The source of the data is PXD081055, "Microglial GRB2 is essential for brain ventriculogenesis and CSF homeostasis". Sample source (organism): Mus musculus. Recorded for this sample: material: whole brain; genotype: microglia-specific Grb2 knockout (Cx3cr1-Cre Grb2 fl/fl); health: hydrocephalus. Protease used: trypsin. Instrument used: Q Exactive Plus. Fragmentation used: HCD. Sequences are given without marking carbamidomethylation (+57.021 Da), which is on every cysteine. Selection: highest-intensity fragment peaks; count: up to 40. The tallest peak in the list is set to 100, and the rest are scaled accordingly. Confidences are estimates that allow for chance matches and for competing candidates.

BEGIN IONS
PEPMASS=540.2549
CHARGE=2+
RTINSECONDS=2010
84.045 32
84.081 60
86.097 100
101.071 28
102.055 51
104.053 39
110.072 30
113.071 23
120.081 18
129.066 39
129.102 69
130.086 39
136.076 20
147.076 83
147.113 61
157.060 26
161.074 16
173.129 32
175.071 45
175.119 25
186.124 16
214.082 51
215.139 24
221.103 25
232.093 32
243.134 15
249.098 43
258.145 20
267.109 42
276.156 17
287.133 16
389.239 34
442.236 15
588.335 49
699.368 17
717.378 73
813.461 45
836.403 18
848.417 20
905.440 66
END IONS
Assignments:
mz,ion
84.045,E-H2O immonium
84.081,K-NH3 immonium
86.097,L/I immonium
101.071,Q immonium
102.055,E immonium
104.053,M immonium
129.102,y1-H2O
130.086,y1-NH3
147.076,a2
147.113,y1
157.060,b2-H2O
175.071,b2
214.082,b3-H2O
215.139,int. LE-CO
232.093,b3
243.134,int. LE
258.145,y2-H2O
276.156,y2
389.239,y3
588.335,y5
699.368,y6-H2O
717.378,y6
848.417,y7
905.440,y8
Candidates: {"SSGMEAQLEK": "99%"}
Elemental formula: C43H74N12O18S; Calculated monoisotopic mass: 1078.4965 Da; Precursor error: -1.1 ppm; Bond coverage: 7 of 9; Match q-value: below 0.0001; Neutral mass: 1078.495 Da; Order not fixed by the main ion series: A6-Q7